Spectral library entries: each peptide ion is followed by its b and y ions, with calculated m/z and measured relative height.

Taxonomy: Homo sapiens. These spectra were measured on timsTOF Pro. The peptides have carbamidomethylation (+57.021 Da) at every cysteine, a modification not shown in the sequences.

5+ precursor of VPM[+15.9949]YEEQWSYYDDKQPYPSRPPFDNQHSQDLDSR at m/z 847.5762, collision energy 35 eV
[410.693] 782 y(7)++, [479.223] 999 y(8)++, [490.262] 585 y(4), [507.227] 305 b(4), [600.274] 490 y(10)++,
[605.289] 662 y(5), [733.348] 344 y(6), [765.312] 375 b(6), [820.380] 185 y(7), [828.374] 465 y(14)++,
[893.371] 477 b(7), [998.467] 331 y(17)++, [1038.438] 503 b(16)++, [1128.525] 414 y(19)++

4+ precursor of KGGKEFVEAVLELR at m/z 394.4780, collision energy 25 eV
[288.203] 891 y(2), [371.240] 648 b(4), [417.246] 738 y(3), [473.753] 999 b(9)++, [530.330] 765 y(4),
[629.398] 585 y(5), [746.420] 360 b(7), [875.462] 459 b(8), [946.499] 180 b(9)

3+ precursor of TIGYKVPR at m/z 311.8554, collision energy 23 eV
[272.160] 329 b(3), [272.172] 238 y(2), [360.214] 216 y(6)++, [371.240] 664 y(3), [499.335] 999 y(4),
[662.387] 166 b(6), [662.398] 332 y(5), [719.420] 332 y(6)

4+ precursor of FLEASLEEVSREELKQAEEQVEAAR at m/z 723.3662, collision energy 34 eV
[261.160] 657 b(2), [390.202] 845 b(3), [446.236] 873 y(4), [545.304] 999 y(5), [548.271] 447 b(5),
[629.823] 349 y(11)++, [661.356] 63 b(6), [673.363] 636 y(6), [686.365] 608 y(12)++, [760.367] 251 b(13)++,
[802.405] 978 y(7), [815.408] 524 y(14)++, [931.448] 307 y(8), [936.974] 503 y(16)++, [1002.485] 307 y(9),
[1115.551] 377 y(19)++, [1130.544] 307 y(10), [1258.639] 251 y(11), [1371.723] 314 y(12)

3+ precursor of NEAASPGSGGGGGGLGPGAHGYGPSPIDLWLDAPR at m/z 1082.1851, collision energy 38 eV
[244.093] 999 b(2), [272.172] 719 y(2), [315.130] 299 b(3), [343.209] 476 y(3), [386.167] 700 b(4),
[458.236] 700 y(4), [473.199] 476 b(5), [570.252] 588 b(6), [571.320] 625 y(5), [627.273] 625 b(7),
[714.305] 439 b(8), [771.327] 504 b(9), [828.348] 187 b(10), [870.483] 514 y(7), [885.370] 579 b(11),
[933.412] 541 b(23)++, [985.510] 411 y(8), [1038.519] 486 y(20)++, [1056.434] 532 b(14), [1180.593] 532 y(24)++,
[1195.647] 607 y(10), [1209.104] 598 y(25)++, [1244.578] 821 b(29)++, [1386.678] 728 y(30)++, [1430.194] 439 y(31)++

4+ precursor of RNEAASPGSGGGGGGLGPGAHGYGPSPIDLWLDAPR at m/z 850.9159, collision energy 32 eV
[343.209] 495 y(3), [400.194] 660 b(3), [458.236] 565 y(4), [471.231] 174 b(4), [542.268] 799 b(5),
[571.320] 565 y(5), [606.771] 999 b(15)++, [629.300] 660 b(6), [663.313] 452 b(16)++, [690.370] 617 y(12)++,
[691.824] 799 b(17)++, [718.880] 582 y(13)++, [757.399] 504 y(6), [783.374] 634 b(8), [804.380] 599 b(20)++,
[870.406] 756 b(9), [927.428] 582 b(10), [984.449] 295 b(11), [1010.008] 704 y(19)++, [1038.519] 573 y(20)++,
[1041.471] 209 b(12), [1095.061] 582 y(21)++, [1103.505] 182 b(26)++, [1209.104] 808 y(25)++, [1212.535] 756 b(15),
[1338.152] 504 y(29)++

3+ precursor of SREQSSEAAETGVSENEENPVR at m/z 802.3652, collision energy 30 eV
[371.240] 999 y(3), [372.188] 615 y(6)++, [402.678] 561 b(7)++, [429.209] 296 y(7)++, [485.283] 449 y(4),
[501.242] 201 b(4), [537.247] 532 y(9)++, [538.236] 520 b(10)++, [588.274] 278 b(5), [588.760] 709 b(11)++,
[614.326] 455 y(5), [617.271] 668 b(12)++, [665.815] 420 y(12)++, [666.805] 473 b(13)++, [675.306] 236 b(6),
[710.321] 337 b(14)++, [730.337] 508 y(13)++, [743.368] 733 y(6), [765.855] 526 y(14)++, [774.842] 639 b(15)++,
[801.374] 597 y(15)++, [804.348] 603 b(7), [831.864] 639 b(16)++, [857.411] 266 y(7), [875.385] 367 b(8),
[896.385] 455 b(17)++, [946.422] 597 b(9), [960.906] 225 b(18)++, [986.454] 402 y(8), [1017.928] 520 b(19)++,
[1073.486] 703 y(9), [1075.465] 378 b(10), [1115.988] 603 b(21)++, [1176.513] 384 b(11), [1229.576] 260 y(11)

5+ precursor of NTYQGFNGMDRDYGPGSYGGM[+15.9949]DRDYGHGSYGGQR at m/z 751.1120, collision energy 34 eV
[379.161] 999 b(3), [417.220] 564 y(4), [431.202] 524 y(8)++, [459.712] 237 y(9)++, [541.244] 406 y(10)++,
[580.284] 470 y(5), [667.316] 351 y(6), [711.310] 544 b(6), [724.337] 302 y(7), [807.839] 534 y(14)++,
[861.396] 208 y(8), [864.861] 450 y(16)++, [918.418] 282 y(9), [946.392] 529 y(17)++, [1018.419] 188 y(19)++,
[1066.946] 262 y(20)++, [1081.481] 178 y(10), [1095.456] 554 y(21)++, [1234.501] 524 y(23)++

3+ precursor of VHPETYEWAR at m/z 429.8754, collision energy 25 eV
[237.135] 242 b(2), [246.156] 296 y(2), [334.187] 120 b(3), [364.174] 268 b(6)++, [432.235] 999 y(3),
[463.230] 254 b(4), [526.246] 251 y(8)++, [561.278] 839 y(4), [564.278] 172 b(5), [724.341] 181 y(5),
[727.341] 160 b(6), [825.389] 120 y(6), [856.384] 275 b(7), [954.432] 212 y(7)